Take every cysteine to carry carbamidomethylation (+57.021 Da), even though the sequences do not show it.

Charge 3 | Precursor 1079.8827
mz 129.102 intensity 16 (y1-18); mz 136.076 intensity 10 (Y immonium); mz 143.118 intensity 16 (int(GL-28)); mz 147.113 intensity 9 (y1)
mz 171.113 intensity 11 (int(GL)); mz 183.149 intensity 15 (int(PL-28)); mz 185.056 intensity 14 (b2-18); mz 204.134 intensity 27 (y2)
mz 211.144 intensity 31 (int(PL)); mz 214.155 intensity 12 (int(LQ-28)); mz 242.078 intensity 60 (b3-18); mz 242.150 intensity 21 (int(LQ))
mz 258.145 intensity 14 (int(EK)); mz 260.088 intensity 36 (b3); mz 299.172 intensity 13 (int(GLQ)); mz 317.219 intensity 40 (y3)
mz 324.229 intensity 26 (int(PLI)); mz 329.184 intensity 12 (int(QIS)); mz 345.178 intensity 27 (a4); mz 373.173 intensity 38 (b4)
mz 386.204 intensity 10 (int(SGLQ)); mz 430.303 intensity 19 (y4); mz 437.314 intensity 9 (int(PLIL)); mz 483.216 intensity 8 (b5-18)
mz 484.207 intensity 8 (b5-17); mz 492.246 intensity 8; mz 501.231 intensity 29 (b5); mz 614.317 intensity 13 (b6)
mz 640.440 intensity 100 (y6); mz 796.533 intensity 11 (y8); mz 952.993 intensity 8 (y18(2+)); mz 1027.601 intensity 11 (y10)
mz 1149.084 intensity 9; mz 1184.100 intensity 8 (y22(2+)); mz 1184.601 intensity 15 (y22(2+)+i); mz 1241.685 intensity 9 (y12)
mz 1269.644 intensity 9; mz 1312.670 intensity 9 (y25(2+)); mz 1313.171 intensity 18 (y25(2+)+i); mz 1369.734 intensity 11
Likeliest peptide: DSGLQISGIAYLDGEYGEKDVCAGVPLILGK
Probability: 0.90
Elemental formula: C143H229N35O48S | Intensity explained: 95% | Bonds covered: 14 of 30 | Order not fixed by the main ion series: D1-G3, S7-I9, A10-D13, G14-K19, D20-V21, C22-A23, G24-V25, P26-L27

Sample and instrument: Digest: trypsin. Instrument and fragmentation method: Q Exactive HF, HCD.